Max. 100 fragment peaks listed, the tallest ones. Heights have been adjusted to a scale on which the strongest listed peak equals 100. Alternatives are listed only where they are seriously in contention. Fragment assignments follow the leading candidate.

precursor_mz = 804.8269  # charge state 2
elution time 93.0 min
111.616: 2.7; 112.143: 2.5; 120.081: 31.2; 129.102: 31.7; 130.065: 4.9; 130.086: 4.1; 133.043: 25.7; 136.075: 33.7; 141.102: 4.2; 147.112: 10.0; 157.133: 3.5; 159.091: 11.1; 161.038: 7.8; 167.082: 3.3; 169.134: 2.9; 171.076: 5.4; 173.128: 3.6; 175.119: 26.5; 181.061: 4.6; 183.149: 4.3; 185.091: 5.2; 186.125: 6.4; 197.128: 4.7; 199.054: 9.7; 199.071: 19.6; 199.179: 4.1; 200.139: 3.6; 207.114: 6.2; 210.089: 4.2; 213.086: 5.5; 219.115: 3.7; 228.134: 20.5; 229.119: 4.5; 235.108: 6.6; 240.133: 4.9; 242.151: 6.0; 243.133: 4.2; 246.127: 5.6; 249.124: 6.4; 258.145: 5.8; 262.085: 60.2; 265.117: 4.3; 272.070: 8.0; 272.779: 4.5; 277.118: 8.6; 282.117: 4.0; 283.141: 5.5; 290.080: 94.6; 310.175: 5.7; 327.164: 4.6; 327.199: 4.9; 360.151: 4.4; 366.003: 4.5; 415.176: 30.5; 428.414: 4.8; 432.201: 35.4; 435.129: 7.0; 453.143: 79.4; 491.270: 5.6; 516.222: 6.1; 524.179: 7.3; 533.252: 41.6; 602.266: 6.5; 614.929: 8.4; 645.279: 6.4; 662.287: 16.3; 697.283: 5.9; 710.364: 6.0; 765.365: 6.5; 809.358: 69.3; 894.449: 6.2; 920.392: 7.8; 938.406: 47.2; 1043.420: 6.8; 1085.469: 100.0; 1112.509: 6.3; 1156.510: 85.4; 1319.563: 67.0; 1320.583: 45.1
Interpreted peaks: 175.119 (y1 +R); 432.201 (y3 +PC[+57.0215]); 533.252 (y4 +T); 662.287 (y5 +E); 809.358 (y6 +F); 938.406 (y7 +E); 1085.469 (y8 +F); 1156.510 (y9 +A); 1319.563 (y10 +Y); 290.080 (b2 +C[+57.0215]E); 453.143 (b3 +Y); 524.179 (b4 +A); 415.176 (y3-NH3); 516.222 (y4-NH3); 920.392 (y7-H2O); 272.070 (b2-H2O); 435.129 (b3-H2O); 133.043 (a1); 262.085 (a2); 207.114 (int YA-CO); 235.108 (int YA); 249.124 (int FE-CO); 277.118 (int FE); 120.081 (Imm-F); 136.075 (Imm-Y)
Top candidate: C[+57.0215]EYAFEFETPC[+57.0215]R - firm, 99%
PTMs: carbamidomethylation on C1 and carbamidomethylation on C11 | Precursor error: +0.5 ppm | Explained intensity: 70% | Cleavages seen: 9 of 11 | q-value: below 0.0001 | From protein: Glucosidase 2 subunit beta (MEDL_37522, A0A8S3SXE6) | Residues: 507-518 | Precursor neutral mass: 1607.639 Da | Order not fixed by the main ion series: C1-E2, P10-C11

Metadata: Derived from Mytilus edulis. The sample: material: digestive gland mitochondria; extract: phosphoprotein enrichment; treatment: normoxic control. Proteolytic enzyme: trypsin. Acquisition instrument: Q Exactive.